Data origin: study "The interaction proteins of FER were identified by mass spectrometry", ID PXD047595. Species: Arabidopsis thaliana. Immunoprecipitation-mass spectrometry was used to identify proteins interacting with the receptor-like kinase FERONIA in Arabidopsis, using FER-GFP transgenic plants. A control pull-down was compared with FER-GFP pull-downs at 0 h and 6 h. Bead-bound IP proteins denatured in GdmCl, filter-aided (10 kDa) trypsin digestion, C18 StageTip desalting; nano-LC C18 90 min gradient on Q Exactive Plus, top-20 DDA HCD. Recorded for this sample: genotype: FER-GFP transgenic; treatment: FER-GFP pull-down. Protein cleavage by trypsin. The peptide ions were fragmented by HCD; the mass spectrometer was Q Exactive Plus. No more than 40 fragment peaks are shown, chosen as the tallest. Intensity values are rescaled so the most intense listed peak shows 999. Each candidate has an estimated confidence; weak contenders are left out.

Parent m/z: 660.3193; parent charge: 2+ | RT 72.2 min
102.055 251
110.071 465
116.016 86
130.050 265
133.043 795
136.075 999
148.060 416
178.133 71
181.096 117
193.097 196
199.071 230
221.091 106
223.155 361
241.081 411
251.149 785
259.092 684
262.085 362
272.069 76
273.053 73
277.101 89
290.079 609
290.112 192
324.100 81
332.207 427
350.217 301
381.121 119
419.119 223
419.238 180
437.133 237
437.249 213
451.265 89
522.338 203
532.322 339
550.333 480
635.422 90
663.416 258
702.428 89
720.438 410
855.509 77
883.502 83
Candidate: HLVSLIGYC(cam)EE
Confidence: 99%
Calculated monoisotopic mass: 1318.6227 Da
Intensity explained: 85%
Bond coverage: 9 of 10
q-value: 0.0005
Precursor neutral mass: 1318.624 Da
Cleavage: one end was not made by the enzyme
Order taken from the database: H1-L2
Annotation: {"E immonium": 102.06, "H immonium": 110.07, "y1-H2O": 130.05, "C(cam) immonium": 133.04, "Y immonium": 136.08, "y1": 148.06, "internal GY-CO": 193.10, "internal GY": 221.09, "a2": 223.16, "b2": 251.15, "y2-H2O": 259.09, "internal C(cam)E-CO": 262.09, "internal C(cam)E-H2O": 272.07, "y2": 277.10, "internal C(cam)E": 290.08, "internal YC(cam)": 324.10, "b3": 350.22, "internal GYC(cam)": 381.12, "y3-H2O": 419.12, "b4-H2O": 419.24, "y3": 437.13, "b4": 437.25, "a5": 522.34, "b5-H2O": 532.32, "b5": 550.33, "a6": 635.42, "b6": 663.42, "b7-H2O": 702.43, "b7": 720.44, "a8": 855.51, "b8": 883.50}